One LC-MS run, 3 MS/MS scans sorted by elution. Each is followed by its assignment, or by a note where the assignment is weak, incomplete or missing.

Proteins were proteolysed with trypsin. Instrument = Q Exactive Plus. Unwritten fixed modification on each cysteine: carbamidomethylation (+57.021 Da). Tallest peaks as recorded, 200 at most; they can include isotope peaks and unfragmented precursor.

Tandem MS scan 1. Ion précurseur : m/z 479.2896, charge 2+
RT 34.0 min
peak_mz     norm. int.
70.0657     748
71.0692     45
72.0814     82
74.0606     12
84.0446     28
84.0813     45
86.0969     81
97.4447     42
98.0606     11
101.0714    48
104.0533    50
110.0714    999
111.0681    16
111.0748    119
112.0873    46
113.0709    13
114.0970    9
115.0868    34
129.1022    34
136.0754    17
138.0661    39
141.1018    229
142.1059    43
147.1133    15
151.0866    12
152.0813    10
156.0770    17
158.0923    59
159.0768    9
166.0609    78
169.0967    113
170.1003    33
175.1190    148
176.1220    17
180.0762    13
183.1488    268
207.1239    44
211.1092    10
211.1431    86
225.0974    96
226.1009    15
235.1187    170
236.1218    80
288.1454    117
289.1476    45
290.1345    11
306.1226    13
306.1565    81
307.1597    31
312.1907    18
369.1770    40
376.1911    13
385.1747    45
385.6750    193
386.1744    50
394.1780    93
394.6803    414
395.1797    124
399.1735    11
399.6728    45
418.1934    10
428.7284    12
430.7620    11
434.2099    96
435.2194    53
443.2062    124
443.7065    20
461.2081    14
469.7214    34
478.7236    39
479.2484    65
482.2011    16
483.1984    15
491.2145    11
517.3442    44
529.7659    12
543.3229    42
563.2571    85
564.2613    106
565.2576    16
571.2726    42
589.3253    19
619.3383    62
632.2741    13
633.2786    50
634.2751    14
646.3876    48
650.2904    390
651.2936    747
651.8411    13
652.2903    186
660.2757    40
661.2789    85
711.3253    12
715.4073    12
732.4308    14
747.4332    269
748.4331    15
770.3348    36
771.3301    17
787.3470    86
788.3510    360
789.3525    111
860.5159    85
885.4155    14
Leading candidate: PLTETIRK
Est. probability: 55%
Other possibilities: other - 45%
Peak assignments: 147.1133 y1, 517.3442 y4, 646.3876 y5, 747.4332 y6, 860.5159 y7, 430.7620 y7^2, 211.1431 b2, 312.1907 b3, 129.1022 y1-H2O, 183.1488 a2, 70.0657 imm(P), 74.0606 imm(T), 84.0446 imm(E-H2O), 84.0813 imm(K-NH3), 86.0969 imm(L/I), 112.0873 imm(R-NH3), 71.0692 imm(P) M+1, 748.4331 y6 M+1

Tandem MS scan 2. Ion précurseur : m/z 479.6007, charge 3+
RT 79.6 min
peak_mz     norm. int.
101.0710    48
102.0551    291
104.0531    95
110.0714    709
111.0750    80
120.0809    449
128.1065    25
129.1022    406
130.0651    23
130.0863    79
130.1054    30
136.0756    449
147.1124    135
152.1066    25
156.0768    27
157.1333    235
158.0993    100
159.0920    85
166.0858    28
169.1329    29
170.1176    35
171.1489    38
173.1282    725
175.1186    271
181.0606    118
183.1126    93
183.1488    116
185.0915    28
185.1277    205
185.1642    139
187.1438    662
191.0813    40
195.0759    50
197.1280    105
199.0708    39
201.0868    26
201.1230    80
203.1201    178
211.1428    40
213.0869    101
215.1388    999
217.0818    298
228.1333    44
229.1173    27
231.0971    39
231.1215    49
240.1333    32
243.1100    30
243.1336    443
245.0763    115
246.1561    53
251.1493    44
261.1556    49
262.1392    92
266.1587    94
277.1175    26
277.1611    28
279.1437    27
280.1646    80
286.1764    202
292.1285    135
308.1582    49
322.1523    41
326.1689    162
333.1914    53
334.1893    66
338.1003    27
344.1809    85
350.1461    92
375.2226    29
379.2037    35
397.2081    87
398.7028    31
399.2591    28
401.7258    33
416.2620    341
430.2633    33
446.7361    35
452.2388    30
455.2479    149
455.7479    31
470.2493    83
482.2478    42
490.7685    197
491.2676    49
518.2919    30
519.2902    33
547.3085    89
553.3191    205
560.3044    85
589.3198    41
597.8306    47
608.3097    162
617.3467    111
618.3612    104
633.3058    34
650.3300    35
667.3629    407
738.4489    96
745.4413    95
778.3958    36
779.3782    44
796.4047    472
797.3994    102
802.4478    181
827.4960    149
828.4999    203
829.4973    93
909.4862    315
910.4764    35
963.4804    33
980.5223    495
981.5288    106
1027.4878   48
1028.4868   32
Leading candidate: LETLALENHGLAR
Est. probability: 99%
Other possibilities: none
Molecular formula: C62H105N19O20; Calculated mass: 1435.7783 Da; Bond coverage: 10 of 12; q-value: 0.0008; Peptide ends: one end was not made by the enzyme
Peak assignments: 175.1186 y1, 246.1561 y2, 416.2620 y4, 553.3191 y5, 277.1611 y5^2, 667.3629 y6, 334.1893 y6^2, 796.4047 y7, 398.7028 y7^2, 909.4862 y8, 455.2479 y8^2, 980.5223 y9, 490.7685 y9^2, 547.3085 y10^2, 597.8306 y11^2, 243.1336 b2, 344.1809 b3, 650.3300 y6-NH3, 778.3958 y7-H2O, 779.3782 y7-NH3, 446.7361 y8-NH3^2, 482.2478 y9-NH3^2, 589.3198 y11-NH3^2, 326.1689 b3-H2O, 215.1388 a2, 157.1333 int(LA-CO), 185.1277 int(LA), 213.0869 int(ET-H2O), 231.0971 int(ET), 286.1764 int(TLA), 399.2591 int(TLAL), 102.0551 imm(E), 110.0714 imm(H), 111.0750 imm(H) M+1, 455.7479 y8^2 M+1, 491.2676 y9^2 M+1, 981.5288 y9 M+1

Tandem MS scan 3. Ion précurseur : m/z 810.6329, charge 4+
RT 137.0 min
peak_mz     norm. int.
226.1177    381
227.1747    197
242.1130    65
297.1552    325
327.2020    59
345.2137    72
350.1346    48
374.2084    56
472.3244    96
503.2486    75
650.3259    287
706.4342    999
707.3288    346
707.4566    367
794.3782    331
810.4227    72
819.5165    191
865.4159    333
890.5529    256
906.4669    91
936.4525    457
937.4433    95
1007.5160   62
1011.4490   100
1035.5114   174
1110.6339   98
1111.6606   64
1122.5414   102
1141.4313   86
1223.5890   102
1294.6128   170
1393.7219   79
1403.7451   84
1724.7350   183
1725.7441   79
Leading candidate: FCQEFQ[Deamidated]HYPAMGGVAPQALAVAASGPGSSFR
Est. probability: 30%
Other possibilities: FCQ[Deamidated]EFQHYPAMGGVAPQALAVAASGPGSSFR - 25%; other - 45%
Same sequence; the site is what is uncertain.
Peak assignments (best match): 650.3259 y6, 794.3782 y8, 865.4159 y9, 936.4525 y10, 1035.5114 y11, 1141.4313 b8, 1724.7350 b15, 1223.5890 b23^2, 242.1130 int(SGP), 297.1552 int(APQ), 1725.7441 b15 M+1